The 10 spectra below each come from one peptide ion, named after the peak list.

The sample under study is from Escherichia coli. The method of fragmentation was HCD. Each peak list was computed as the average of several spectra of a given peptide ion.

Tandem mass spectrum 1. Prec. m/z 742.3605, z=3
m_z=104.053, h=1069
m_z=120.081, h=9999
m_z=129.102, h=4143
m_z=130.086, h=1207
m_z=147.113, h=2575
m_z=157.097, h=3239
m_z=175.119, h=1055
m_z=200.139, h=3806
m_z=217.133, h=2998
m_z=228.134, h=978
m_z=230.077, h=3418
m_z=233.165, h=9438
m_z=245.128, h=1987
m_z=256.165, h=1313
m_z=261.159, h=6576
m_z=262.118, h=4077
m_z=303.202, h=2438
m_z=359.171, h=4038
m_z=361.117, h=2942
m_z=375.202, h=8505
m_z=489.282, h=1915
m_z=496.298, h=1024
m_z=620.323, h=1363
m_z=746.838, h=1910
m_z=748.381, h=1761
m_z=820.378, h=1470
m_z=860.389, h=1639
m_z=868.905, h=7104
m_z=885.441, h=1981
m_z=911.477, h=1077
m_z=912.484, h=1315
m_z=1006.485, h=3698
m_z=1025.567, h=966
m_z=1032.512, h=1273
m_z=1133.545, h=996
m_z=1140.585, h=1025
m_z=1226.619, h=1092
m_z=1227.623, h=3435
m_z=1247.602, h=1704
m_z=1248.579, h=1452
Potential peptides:
1. LFN(deam)LPFNMNTFHQMWGVK	probable
Modified residues: deamidation on N3; Calculated mass: 2224.0598 Da; Order taken from the database: L1-F2, N3-P5, N7-M8, G16-V17
Peak assignments: imm. M 104.053, imm. F 120.081, y1-H2O 129.102, y1-NH3 130.086, y1 147.113, int GV 157.097, int PF-CO 217.133, a2 233.165, int PF 245.128, b2 261.159, int FN 262.118, y3 303.202, int PFN 359.171, y5 620.323, y12++ 746.838, y6 748.381, y13++ 820.378, b14-NH3++ 860.389, b14++ 868.905, y7 885.441, y8 1032.512, y9 1133.545, y10 1247.602

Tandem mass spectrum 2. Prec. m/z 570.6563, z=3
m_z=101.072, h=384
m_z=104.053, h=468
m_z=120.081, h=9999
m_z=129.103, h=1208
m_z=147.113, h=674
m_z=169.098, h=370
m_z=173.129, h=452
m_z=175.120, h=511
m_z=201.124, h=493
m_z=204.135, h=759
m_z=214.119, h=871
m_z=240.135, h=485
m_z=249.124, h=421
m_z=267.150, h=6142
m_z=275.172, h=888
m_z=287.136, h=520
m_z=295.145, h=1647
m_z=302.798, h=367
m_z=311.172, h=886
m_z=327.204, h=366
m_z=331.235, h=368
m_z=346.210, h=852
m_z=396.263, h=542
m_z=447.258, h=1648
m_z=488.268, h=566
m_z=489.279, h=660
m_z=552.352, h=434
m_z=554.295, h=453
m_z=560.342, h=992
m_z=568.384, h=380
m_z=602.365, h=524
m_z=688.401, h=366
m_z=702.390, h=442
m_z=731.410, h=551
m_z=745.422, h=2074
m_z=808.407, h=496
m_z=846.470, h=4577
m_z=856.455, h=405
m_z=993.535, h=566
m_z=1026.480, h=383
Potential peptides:
1. LKGGVLPGEQEINTVR	probable
Modified residues: none; Calculated mass: 1708.9472 Da; Order taken from the database: L1-L6, P7-Q10, N13-V15
Peak assignments: imm. Q 101.072, y1 175.120, y4 489.279, b6 568.384, y5 602.365, y6 731.410

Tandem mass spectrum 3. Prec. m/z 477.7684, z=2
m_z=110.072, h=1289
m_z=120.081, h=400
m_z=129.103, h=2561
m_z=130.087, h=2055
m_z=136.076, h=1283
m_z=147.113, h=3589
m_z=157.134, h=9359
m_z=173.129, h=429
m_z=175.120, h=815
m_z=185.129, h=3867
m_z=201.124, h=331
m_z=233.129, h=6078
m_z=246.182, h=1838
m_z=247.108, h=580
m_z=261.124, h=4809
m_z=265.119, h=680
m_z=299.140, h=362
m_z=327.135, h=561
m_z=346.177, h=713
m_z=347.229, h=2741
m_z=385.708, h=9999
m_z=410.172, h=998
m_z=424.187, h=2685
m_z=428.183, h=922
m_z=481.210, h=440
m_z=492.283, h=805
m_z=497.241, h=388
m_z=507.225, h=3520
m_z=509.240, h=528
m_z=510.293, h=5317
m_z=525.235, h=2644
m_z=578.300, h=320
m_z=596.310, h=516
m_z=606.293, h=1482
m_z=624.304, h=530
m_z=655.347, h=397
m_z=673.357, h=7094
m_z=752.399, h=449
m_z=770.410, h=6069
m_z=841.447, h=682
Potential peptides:
1. LAPYYTVK	secure
Modified residues: none; Calculated mass: 953.5222 Da; Order taken from the database: none
Peak assignments: y1-H2O 129.103, y1-NH3 130.087, imm. Y 136.076, y1 147.113, a2 157.134, int TV-CO 173.129, b2 185.129, int TV 201.124, int PY-CO 233.129, y2 246.182, int YT-H2O 247.108, int PY 261.124, int YT 265.119, int YY-CO 299.140, int YY 327.135, y3 347.229, y6++ 385.708, int YYT-H2O 410.172, int PYY 424.187, int YYT 428.183, y4-H2O 492.283, y4 510.293, int PYYT 525.235, int PYYTV 624.304, y5-H2O 655.347, y5 673.357, y6-H2O 752.399, y6 770.410, y7 841.447

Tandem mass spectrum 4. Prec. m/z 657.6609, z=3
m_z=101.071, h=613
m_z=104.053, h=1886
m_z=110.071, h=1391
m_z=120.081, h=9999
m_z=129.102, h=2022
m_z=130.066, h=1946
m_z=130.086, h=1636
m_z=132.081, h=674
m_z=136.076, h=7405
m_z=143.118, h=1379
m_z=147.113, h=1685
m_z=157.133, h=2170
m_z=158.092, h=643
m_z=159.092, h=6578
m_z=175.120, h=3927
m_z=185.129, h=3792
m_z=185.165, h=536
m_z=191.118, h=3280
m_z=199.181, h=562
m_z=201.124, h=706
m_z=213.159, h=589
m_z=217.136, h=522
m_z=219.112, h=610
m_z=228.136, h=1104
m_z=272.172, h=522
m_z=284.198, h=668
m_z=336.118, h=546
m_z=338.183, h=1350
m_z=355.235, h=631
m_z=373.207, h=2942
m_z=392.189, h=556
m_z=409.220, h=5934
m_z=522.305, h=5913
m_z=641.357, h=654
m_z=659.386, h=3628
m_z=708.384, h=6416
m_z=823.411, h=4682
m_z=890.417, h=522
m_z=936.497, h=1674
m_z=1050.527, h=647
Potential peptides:
1. LAVGLYDGMN(deam)LDWLAYR	secure
Modified residues: deamidation on N10; Calculated mass: 1969.9608 Da; Order taken from the database: L1-A2, G4-N10
Peak assignments: imm. M 104.053, imm. Y 136.076, a2 157.133, y1-NH3 158.092, imm. W 159.092, y1 175.120, b2 185.129, int AVG 228.136, b3 284.198, int YDG 336.118, y2 338.183, int LYD 392.189, y3 409.220, y4 522.305, y5 708.384, y6 823.411, y7 936.497

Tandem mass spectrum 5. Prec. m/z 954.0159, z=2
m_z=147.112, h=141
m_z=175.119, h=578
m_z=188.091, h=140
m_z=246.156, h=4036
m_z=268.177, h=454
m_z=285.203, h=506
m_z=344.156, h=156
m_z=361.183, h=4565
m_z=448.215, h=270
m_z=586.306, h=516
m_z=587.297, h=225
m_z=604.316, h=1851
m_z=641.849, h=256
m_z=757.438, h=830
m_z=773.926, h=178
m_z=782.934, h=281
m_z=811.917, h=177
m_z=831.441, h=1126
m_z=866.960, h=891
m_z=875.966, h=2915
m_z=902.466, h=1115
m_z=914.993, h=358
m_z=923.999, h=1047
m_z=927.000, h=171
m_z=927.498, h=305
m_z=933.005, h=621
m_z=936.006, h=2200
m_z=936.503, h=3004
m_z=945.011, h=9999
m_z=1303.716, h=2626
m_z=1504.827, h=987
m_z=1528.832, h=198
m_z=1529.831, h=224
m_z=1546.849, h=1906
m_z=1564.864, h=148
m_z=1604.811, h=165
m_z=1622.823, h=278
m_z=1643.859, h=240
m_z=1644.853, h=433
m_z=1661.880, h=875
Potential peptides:
1. KRPFYQVVVADSRN(deam)AR	probable
Modified residues: deamidation on N14; Calculated mass: 1906.0173 Da; Order taken from the database: K1-R2, P3-D11, S12-R13
Peak assignments: y1 175.119, y2 246.156, b2-NH3 268.177, b2 285.203, y3-NH3 344.156, y3 361.183, y5-H2O 586.306, y5 604.316, b13++ 773.926, y14++ 811.917, b14++ 831.441, b15++ 866.960, prec-H2O++ 945.011, b11 1303.716, b13-H2O 1528.832, b13-NH3 1529.831, b13 1546.849, y14-H2O 1604.811, y14 1622.823, b14-H2O 1643.859, b14-NH3 1644.853, b14 1661.880

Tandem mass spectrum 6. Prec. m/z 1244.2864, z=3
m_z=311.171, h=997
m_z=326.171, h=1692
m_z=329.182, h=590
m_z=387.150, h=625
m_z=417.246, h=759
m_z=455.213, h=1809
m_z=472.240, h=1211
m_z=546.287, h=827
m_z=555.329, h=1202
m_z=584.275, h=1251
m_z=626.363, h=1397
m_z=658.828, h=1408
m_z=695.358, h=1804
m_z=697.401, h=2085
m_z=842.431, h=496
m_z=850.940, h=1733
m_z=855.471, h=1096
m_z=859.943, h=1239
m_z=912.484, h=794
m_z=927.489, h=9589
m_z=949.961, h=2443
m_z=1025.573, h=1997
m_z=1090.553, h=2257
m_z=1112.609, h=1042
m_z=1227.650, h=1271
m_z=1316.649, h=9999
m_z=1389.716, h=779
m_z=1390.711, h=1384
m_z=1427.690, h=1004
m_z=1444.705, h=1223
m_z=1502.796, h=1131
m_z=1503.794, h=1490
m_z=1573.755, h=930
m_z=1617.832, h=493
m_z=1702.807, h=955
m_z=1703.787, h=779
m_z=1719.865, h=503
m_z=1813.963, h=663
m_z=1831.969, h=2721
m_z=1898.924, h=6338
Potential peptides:
1. KGGVNVAAGTGISN(deam)YIN(deam)TIPVEEQPEYPGNLELER	secure
Modified residues: deamidation on N14 and deamidation on N17; Calculated mass: 3729.8374 Da; Order taken from the database: K1-V6, G9-T10, N17-T18, P20-V21, P25-E26, P28-L31, L33-R35
Peak assignments: int PVE 326.171, int GTGI 329.182, int EEQ 387.150, y3 417.246, int PVEE 455.213, y4 546.287, b6 555.329, b7 626.363, y11++ 658.828, b8 697.401, b10 855.471, b11 912.484, y8 927.489, y16++ 949.961, b12 1025.573, y9 1090.553, b13 1112.609, b14 1227.650, y11 1316.649, b15 1390.711, y12-NH3 1427.690, y12 1444.705, b16 1503.794, y13 1573.755, y14 1702.807, y14 isotope 1703.787, b18 1719.865, y16 1898.924

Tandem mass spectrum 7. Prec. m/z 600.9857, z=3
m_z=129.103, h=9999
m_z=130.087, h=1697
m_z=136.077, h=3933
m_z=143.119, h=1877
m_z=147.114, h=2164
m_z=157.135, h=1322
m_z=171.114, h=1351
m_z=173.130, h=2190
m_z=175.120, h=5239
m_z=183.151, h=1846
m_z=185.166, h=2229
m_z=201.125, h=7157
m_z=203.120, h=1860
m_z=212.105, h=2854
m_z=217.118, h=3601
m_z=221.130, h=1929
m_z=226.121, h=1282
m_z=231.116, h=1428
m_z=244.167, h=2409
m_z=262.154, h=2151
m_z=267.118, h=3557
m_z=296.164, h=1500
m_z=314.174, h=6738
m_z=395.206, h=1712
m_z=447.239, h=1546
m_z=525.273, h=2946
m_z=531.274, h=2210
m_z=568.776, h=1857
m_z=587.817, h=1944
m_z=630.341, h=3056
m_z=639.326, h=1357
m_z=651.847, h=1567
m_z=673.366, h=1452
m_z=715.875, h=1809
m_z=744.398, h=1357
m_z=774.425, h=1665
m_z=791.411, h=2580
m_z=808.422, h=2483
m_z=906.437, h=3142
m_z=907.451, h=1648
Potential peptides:
1. LDNLHVAMVGDLKYGR	probable
Modified residues: none; Calculated mass: 1799.9352 Da; Order taken from the database: L1-L4, H5-L12, Y14-G15
Peak assignments: imm. Y 136.077, y1 175.120, a2 201.125, y4++ 262.154, y3 395.206, y12++ 673.366, y7-NH3 791.411

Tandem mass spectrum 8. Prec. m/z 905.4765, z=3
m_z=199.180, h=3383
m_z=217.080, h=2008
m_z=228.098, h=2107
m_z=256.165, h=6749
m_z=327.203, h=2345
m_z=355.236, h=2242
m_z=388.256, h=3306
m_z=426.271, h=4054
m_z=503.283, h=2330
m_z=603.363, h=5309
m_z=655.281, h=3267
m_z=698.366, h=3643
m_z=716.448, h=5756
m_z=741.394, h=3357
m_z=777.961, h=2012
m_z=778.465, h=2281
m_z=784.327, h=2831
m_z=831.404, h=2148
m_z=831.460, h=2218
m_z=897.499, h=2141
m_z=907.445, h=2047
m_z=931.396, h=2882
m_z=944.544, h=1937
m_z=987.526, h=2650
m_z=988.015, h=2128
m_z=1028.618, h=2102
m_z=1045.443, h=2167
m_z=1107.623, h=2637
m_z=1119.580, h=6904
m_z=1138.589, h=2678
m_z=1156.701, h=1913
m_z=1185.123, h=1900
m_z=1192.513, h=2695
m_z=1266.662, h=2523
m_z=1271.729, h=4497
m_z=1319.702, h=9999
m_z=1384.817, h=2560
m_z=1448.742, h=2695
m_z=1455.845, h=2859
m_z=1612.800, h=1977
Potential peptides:
1. KVVNDNAPQTAKEPDYLDIPAFLR	probable
Modified residues: none; Calculated mass: 2713.4075 Da; Order taken from the database: K1-A7, P8-A11, P14-D15, Y16-D18, P20-R24
Peak assignments: y5 603.363, b13++ 698.366, y6 716.448, b7 741.394, y17++ 987.526, y17++ isotope 988.015, y9 1107.623, b11 1138.589, y11 1319.702, y12 1448.742

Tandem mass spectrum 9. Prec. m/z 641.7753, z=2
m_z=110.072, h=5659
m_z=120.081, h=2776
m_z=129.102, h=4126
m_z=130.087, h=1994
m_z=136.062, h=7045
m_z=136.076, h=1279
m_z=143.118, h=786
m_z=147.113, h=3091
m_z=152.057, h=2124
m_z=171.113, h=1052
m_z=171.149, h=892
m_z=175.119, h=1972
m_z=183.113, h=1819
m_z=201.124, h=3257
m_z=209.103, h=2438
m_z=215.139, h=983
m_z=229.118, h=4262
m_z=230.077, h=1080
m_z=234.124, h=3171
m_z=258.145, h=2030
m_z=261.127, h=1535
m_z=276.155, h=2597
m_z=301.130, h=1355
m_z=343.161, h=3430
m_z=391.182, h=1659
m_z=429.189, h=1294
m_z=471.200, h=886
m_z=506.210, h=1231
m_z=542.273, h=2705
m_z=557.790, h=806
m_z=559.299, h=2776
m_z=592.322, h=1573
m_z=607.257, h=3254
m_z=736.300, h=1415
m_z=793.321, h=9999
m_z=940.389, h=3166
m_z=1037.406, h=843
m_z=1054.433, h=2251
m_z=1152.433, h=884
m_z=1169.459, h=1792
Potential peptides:
1. LDNFGETDDEK	secure
Modified residues: none; Calculated mass: 1281.5361 Da; Order taken from the database: none
Peak assignments: imm. F 120.081, y1-H2O 129.102, y1-NH3 130.087, y1 147.113, a2 201.124, b2 229.118, int DN 230.077, y2-H2O 258.145, y2 276.155, b3 343.161, y3 391.182, y4 506.210, y5 607.257, y6 736.300, y7 793.321, y8 940.389, y9-NH3 1037.406, y9 1054.433, y10-NH3 1152.433, y10 1169.459

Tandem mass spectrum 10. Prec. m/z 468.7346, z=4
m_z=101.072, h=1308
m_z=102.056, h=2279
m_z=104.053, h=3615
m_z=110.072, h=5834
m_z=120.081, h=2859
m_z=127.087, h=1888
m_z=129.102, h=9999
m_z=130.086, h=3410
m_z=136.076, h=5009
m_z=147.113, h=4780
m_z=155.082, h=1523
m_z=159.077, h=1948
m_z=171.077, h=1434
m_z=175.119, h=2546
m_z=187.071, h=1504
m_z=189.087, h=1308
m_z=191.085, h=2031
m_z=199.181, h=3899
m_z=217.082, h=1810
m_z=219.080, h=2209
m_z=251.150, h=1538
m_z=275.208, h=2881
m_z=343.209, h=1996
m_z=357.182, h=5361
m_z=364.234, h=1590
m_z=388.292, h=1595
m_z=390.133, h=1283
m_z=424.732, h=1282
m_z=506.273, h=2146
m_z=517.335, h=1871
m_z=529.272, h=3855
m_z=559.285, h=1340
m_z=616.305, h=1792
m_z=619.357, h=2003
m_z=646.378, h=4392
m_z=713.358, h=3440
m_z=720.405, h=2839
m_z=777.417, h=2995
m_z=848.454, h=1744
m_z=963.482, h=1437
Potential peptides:
1. LIHQDNSTDAMEEIKK	secure
Modified residues: none; Calculated mass: 1870.9095 Da; Order taken from the database: L1-H3, Q4-T8
Peak assignments: imm. Q 101.072, imm. E 102.056, imm. M 104.053, imm. H 110.072, y1-H2O 129.102, y1-NH3 130.086, y1 147.113, a2 199.181, y2 275.208, b3 364.234, y3 388.292, int MEE 390.133, y7++ 424.732, y4 517.335, y5 646.378, y6 777.417, y7 848.454, y8 963.482